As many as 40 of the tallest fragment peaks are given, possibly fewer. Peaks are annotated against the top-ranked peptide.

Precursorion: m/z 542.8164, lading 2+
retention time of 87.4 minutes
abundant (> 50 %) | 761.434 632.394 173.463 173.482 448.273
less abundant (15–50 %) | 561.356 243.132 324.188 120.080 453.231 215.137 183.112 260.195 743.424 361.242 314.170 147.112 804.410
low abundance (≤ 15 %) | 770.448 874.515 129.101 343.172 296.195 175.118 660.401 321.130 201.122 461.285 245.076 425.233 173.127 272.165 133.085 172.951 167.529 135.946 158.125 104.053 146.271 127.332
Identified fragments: y7 = 761.434; y6 = 632.394; y4 = 448.273; y5 = 561.356; internal IE = 243.132; b3 = 324.188; b4 = 453.231; internal TL = 215.137; a2 = 183.112; y2 = 260.195; y7-H2O = 743.424; y3 = 361.242; internal IEA = 314.170; y1 = 147.112; y8 = 874.515; y1-H2O = 129.101; a3 = 296.195; internal IS = 201.122; a4 = 425.233; internal IS-CO = 173.127
Potential peptides:
  (-17.03)-QVIEAISTLK - 0.99
Calculated monoisotopic mass: 1083.6176 Da
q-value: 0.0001
Source protein: Collagen alpha-6(VI) chain (H4Q32_017381, A0ABQ8LZM1)
Protein's organism: Labeo rohita
Residues the ladder does not order: Q1-V2

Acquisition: This sample is of Labeo rohita origin. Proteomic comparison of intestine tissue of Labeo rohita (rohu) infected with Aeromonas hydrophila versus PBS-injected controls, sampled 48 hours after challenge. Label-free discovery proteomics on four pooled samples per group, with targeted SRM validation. Recorded for this sample: material: intestine tissue; treatment: vehicle (PBS injection); time: 48 hours post infection. Protease: trypsin. The instrument was Orbitrap Fusion, and the fragmentation method was HCD.